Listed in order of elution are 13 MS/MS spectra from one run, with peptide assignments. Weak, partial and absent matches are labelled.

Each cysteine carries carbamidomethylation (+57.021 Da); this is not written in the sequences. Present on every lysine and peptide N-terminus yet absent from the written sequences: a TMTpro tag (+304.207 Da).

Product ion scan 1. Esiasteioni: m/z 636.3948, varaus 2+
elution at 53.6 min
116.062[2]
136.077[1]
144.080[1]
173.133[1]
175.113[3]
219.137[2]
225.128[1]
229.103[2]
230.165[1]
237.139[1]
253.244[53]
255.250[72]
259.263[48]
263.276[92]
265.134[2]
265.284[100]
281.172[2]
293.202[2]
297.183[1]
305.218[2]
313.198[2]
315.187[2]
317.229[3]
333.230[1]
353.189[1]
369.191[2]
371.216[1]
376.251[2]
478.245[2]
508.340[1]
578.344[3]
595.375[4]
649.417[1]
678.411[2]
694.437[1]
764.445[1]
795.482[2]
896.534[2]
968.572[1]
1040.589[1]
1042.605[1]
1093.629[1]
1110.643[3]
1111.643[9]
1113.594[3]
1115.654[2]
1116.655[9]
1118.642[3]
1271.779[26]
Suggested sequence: ATTVSGK
Probability correct: 85%
Theoretical neutral mass: 1270.7742 Da | Precursor mass error: +0.7 ppm | Intensity explained: 9% | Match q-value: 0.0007
Matched peaks: b1 = 376.251, y2 = 508.340, b3 = 578.344, y3 = 595.375, y4 = 694.437, b5 = 764.445, y5 = 795.482, y6 = 896.534, precursor = 1271.779

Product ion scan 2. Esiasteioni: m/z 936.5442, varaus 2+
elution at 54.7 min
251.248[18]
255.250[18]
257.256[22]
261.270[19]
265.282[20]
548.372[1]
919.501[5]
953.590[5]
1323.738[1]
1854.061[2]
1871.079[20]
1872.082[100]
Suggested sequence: TKDPCNPK
Probability correct: 90%
Theoretical neutral mass: 1871.0757 Da | Precursor mass error: -1.0 ppm | Intensity explained: 48% | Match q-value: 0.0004
Matched peaks: y2 = 548.372, y5 = 919.501, b3 = 953.590, precursor = 1872.082

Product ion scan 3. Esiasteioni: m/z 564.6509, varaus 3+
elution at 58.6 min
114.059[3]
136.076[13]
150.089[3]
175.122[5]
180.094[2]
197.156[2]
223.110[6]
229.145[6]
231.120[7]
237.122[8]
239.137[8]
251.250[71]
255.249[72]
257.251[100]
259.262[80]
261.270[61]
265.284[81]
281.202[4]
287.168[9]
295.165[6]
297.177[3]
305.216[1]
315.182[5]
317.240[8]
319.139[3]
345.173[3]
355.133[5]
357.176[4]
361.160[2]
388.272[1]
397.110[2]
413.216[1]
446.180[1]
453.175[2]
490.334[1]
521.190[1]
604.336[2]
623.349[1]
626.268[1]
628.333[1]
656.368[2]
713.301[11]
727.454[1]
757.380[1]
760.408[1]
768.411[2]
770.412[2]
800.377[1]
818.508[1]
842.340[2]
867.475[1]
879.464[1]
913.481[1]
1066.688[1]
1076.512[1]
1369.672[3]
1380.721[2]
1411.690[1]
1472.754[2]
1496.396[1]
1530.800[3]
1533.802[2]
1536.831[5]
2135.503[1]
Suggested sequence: LKESYCQR
Probability correct: 90%
Theoretical neutral mass: 1690.9322 Da | Precursor mass error: -0.8 ppm | Intensity explained: 6% | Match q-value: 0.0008
Matched peaks: immonium Y = 136.076, y1 = 175.122, whole tag = 305.216, y3-NH3 = 446.180, b3 2+ = 490.334, y4 = 626.268, y5 = 713.301, y6 = 842.340, b4 = 1066.688

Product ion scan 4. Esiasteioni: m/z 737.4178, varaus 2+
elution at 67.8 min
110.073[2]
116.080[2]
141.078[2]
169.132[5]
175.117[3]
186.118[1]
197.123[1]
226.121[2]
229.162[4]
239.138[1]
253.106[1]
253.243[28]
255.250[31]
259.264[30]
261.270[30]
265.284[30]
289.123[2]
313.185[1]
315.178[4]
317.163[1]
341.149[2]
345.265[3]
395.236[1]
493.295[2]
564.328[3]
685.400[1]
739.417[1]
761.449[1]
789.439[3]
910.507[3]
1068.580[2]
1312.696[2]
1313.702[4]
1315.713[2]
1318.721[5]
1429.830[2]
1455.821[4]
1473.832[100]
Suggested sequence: TSAPQPVGSLGR
Probability correct: 90%
Theoretical neutral mass: 1472.8272 Da | Precursor mass error: -4.2 ppm | Intensity explained: 37% | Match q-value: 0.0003
Matched peaks: y1 = 175.117, b2 = 493.295, b3 = 564.328, y7 = 685.400, a5 = 761.449, b5 = 789.439, y9 = 910.507, y11 = 1068.580, precursor = 1473.832

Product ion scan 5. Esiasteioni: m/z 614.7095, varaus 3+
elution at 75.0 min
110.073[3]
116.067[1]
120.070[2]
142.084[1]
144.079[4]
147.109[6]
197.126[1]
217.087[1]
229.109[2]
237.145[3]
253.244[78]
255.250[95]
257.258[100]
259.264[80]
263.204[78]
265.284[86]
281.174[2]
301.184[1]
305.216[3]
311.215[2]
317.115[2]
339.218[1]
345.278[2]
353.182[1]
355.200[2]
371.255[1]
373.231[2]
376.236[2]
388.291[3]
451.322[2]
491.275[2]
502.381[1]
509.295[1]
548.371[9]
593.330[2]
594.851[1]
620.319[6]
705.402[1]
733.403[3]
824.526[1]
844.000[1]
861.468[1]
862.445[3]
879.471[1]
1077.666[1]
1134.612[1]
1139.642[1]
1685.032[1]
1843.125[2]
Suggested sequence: ADELEKPK
Probability correct: 90%
Theoretical neutral mass: 1841.1080 Da | Precursor mass error: -0.7 ppm | Intensity explained: 5% | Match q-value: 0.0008
Matched peaks: whole tag = 305.216, y1 = 451.322, b2 = 491.275, y2 = 548.371, b3 = 620.319, b4 = 733.403, b5 = 862.445

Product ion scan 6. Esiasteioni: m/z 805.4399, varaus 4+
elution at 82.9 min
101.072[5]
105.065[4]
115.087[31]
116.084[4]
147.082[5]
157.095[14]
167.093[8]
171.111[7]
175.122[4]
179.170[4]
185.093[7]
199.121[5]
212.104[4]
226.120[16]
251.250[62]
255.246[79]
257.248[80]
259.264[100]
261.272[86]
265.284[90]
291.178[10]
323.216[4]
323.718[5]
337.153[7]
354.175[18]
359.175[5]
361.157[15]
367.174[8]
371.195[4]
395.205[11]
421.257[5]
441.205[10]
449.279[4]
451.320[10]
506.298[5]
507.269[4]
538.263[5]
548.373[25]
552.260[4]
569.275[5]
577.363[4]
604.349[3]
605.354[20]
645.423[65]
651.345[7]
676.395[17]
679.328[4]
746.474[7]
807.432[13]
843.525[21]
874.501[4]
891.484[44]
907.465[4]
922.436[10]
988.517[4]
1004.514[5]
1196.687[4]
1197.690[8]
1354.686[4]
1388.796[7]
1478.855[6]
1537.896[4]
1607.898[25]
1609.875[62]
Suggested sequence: GSGVAQSPQQQPSQQPLPQQPTPPK
Probability correct: 90%
Theoretical neutral mass: 3217.7341 Da | Precursor mass error: -1.1 ppm | Intensity explained: 28% | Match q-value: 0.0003 | Taxon: Cricetulus griseus
Matched peaks: immonium Q = 101.072, y3 2+ = 323.216, internal-PQQ = 354.175, y1 = 451.320, internal-PSQQP = 538.263, y2 = 548.373, a4 = 577.363, b4 = 605.354, y3 = 645.423, internal-PSQQPL = 651.345, b5 = 676.395, y4 = 746.474, y5 = 843.525, b7 = 891.484, y8 = 1196.687, precursor 2+ = 1609.875

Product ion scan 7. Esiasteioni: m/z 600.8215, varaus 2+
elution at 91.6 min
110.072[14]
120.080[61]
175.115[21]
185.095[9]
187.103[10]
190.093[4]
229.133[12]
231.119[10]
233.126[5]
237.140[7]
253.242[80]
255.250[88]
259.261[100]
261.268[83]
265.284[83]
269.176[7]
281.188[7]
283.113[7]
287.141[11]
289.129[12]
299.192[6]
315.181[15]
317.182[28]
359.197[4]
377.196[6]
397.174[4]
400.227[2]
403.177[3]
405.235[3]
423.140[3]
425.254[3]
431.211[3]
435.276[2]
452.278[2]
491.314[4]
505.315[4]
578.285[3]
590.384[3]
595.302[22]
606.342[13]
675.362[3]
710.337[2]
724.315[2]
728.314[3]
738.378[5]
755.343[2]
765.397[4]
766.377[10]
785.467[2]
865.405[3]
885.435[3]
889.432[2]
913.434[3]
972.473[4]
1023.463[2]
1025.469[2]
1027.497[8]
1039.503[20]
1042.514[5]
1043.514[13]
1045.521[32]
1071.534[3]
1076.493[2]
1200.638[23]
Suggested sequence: SVDCFLR
Probability correct: 90%
Theoretical neutral mass: 1199.6293 Da | Precursor mass error: -0.7 ppm | Intensity explained: 16% | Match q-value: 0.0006
Matched peaks: immonium F = 120.080, y3 = 435.276, b2 = 491.314, y4-NH3 = 578.285, y4 = 595.302, b3 = 606.342, y5 = 710.337, a4 = 738.378, b4 = 766.377, b5 = 913.434, precursor = 1200.638

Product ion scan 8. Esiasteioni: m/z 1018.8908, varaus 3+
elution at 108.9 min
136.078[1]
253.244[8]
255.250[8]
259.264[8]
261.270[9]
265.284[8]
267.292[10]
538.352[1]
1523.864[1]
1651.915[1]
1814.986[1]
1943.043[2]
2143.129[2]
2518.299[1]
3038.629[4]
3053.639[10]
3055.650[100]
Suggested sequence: KQTIDNSQGAYQEAFNISK
Probability correct: 90%
Theoretical neutral mass: 3053.6603 Da | Precursor mass error: -3.2 ppm | Intensity explained: 6% | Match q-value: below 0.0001
Matched peaks: immonium Y = 136.078, y2 = 538.352, b8 = 1523.864, b10 = 1651.915, b11 = 1814.986, b12 = 1943.043, b14 = 2143.129

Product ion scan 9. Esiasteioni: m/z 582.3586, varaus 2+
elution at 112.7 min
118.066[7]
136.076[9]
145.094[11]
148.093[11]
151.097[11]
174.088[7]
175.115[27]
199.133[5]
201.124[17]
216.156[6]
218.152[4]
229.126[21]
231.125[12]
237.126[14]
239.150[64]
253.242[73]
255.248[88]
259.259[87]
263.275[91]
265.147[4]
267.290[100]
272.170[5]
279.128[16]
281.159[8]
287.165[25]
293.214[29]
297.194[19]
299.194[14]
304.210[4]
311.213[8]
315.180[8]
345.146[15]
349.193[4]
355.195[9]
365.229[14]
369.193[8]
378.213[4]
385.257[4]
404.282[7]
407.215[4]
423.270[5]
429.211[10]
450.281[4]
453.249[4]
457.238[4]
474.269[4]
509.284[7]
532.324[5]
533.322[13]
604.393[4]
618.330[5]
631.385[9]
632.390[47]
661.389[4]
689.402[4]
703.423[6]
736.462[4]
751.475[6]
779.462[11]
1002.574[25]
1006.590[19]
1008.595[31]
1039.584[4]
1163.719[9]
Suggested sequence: VEVFLPR
Probability correct: 90%
Theoretical neutral mass: 1162.7035 Da | Precursor mass error: -0.7 ppm | Intensity explained: 10% | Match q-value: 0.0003
Matched peaks: y2 = 272.170, y3 = 385.257, b1 = 404.282, y4 = 532.324, b2 = 533.322, a3 = 604.393, y5 = 631.385, b3 = 632.390, b4 = 779.462

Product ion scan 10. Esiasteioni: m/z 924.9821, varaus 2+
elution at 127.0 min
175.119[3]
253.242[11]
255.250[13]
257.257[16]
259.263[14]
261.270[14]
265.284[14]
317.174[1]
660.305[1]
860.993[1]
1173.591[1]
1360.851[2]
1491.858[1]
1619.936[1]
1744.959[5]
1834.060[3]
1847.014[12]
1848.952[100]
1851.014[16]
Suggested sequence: LSWEQLQPCLDR
Probability correct: 60%
Matched peaks: y1 = 175.119, y5 = 660.305, precursor = 1848.952

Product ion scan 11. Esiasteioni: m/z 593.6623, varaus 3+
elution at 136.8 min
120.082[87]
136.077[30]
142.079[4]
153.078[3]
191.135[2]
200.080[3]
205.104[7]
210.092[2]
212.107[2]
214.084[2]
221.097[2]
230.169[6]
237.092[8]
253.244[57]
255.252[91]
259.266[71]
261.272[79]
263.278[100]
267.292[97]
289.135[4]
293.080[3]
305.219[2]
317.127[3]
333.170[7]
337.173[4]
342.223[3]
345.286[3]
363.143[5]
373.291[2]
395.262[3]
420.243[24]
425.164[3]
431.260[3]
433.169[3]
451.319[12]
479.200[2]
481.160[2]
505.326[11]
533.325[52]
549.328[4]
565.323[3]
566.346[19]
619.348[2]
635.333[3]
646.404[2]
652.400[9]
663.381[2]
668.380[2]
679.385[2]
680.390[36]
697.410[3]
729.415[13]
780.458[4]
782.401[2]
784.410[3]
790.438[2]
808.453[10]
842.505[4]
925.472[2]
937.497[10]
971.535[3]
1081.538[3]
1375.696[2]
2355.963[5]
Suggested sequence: DIFQEIYDK
Probability correct: 99%
Theoretical neutral mass: 1777.9747 Da | Precursor mass error: -5.4 ppm | Intensity explained: 35% | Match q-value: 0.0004 | Taxon: Cricetulus griseus
Matched peaks: immonium F = 120.082, immonium Y = 136.077, b1 = 420.243, y1 = 451.319, a2 = 505.326, b2 = 533.325, y2-NH3 = 549.328, y2 = 566.346, a3 = 652.400, b3 = 680.390, y3 = 729.415, a4 = 780.458, b4-H2O = 790.438, b4 = 808.453, y4 = 842.505, b5 = 937.497, y5 = 971.535

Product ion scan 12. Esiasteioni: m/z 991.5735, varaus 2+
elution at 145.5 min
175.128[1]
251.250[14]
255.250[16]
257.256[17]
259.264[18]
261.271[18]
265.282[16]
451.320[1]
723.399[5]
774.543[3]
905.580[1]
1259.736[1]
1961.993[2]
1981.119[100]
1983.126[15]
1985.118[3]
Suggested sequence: VFGDPDAAMPLIK
Probability correct: 90%
Theoretical neutral mass: 1981.1204 Da | Precursor mass error: +6.1 ppm | Intensity explained: 5% | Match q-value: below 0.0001
Matched peaks: y1 = 451.320, b4 = 723.399, y4 = 774.543, y5 = 905.580, y9 = 1259.736

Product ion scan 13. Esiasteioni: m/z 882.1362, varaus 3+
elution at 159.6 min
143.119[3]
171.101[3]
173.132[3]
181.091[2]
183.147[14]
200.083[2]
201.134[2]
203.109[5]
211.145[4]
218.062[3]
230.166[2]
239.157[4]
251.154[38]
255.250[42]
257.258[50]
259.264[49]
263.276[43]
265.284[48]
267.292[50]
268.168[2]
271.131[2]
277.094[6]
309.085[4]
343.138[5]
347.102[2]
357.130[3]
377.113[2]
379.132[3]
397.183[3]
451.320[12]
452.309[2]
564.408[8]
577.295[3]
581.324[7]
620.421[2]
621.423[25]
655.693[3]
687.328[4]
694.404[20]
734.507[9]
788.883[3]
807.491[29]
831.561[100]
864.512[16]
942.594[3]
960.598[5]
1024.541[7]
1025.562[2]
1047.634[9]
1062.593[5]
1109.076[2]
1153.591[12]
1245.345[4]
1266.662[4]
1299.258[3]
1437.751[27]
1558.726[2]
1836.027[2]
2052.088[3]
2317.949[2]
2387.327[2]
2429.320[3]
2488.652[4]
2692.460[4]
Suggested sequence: FELLGCELNGCSEPLGLK
Probability correct: 99%
Theoretical neutral mass: 2643.3897 Da | Precursor mass error: -1.1 ppm | Intensity explained: 36% | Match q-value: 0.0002 | Taxon: Cricetulus griseus
Matched peaks: internal-GCE = 347.102, internal-CSE = 377.113, y1 = 451.320, y2 = 564.408, b2 = 581.324, y3 = 621.423, b3 = 694.404, y4 = 734.507, b4 = 807.491, y5 = 831.561, b5 = 864.512, y6-H2O = 942.594, y6 = 960.598, b6 = 1024.541, y7 = 1047.634, b7 = 1153.591, b8 = 1266.662

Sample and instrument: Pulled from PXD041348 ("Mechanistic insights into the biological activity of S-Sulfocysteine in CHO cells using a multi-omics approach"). The sample is from Cricetulus griseus. The sample: run type: fraction series; strain: CHO-K1 GS; material: cells; extract: tryptic peptides, high pH reversed-phase fraction; fraction: fraction 3. Protein digestion was performed with trypsin. The mass spectrometer used for acquisition was timsTOF Pro.